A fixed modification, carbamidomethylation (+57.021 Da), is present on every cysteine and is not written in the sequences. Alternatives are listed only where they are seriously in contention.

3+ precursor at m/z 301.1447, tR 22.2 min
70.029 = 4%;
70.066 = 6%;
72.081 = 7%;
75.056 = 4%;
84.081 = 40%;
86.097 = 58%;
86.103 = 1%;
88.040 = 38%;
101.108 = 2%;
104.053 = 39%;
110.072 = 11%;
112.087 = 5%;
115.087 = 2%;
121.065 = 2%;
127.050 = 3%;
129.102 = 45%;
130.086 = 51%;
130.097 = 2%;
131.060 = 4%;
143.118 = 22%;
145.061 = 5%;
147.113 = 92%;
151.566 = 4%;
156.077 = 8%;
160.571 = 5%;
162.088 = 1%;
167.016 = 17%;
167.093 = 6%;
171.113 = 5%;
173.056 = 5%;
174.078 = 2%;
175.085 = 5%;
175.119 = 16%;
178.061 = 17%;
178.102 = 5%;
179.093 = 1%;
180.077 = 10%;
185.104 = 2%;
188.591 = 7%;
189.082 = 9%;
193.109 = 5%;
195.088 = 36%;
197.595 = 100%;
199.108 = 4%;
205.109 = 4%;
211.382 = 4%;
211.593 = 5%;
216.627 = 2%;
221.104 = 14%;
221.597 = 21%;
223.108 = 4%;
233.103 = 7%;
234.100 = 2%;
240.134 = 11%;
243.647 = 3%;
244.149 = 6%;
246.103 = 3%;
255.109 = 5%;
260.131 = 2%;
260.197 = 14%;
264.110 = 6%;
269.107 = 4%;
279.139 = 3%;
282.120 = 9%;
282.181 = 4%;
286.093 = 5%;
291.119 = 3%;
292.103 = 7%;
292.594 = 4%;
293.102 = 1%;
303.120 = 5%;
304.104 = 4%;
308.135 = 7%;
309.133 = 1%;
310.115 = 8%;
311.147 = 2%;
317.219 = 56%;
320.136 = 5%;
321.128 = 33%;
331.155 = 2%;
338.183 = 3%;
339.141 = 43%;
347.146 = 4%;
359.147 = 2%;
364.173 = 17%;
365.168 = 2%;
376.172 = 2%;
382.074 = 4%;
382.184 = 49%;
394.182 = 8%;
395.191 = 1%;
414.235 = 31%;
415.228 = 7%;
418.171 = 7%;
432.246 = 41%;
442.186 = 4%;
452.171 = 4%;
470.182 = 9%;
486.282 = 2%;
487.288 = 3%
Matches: {"GHSGMDGLK": 0.99}
Modified residues: none
Calculated mass: 900.4124 Da
Precursor error: -0.1 ppm
Intensity explained: 58%
Bond coverage: 7 of 8
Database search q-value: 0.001
Peaks accounted for: 147.113 (y1 +K), 260.197 (y2 +L), 317.219 (y3 +G), 432.246 (y4 +D), 216.627 (y4^2), 195.088 (b2 +GH), 282.120 (b3 +S), 339.141 (b4 +G), 470.182 (b5 +M), 129.102 (y1-H2O), 130.086 (y1-NH3), 414.235 (y4-H2O), 264.110 (b3-H2O), 321.128 (b4-H2O), 452.171 (b5-H2O), 167.093 (a2), 311.147 (a4), 442.186 (a5), 127.050 (SG-H2O internal), 143.118 (GL-CO internal), 145.061 (SG internal), 171.113 (GL internal), 173.056 (DG internal), 84.081 (imm. K-NH3), 86.097 (imm. L/I), 88.040 (imm. D), 101.108 (imm. K), 104.053 (imm. M), 110.072 (imm. H)

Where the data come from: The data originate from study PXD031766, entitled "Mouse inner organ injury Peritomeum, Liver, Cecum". The biological material was derived from Mus musculus. The study asks how internal organs heal injuries, tracing preexisting extracellular matrix labeled with NHS-biotin (EZ-LINK) on the mesothelial surface of peritoneum, liver and cecum. Twenty-four hours after injury at a site distant from the label, labeled matrix from the original patch and from the wound was pulled down and analysed by proteomics to compare organ-specific matrix composition. Recorded for this sample: strain: C57BL/6J; genotype: wild type; material: peritoneum; site: distant wound; treatment: surface matrix labeling with NHS-biotin and distant injury; time: 24 hours post injury; extract: streptavidin pulldown of biotin-labeled matrix. Enzyme: trypsin. Peptides were fragmented with HCD and the spectra were recorded on Q Exactive HF.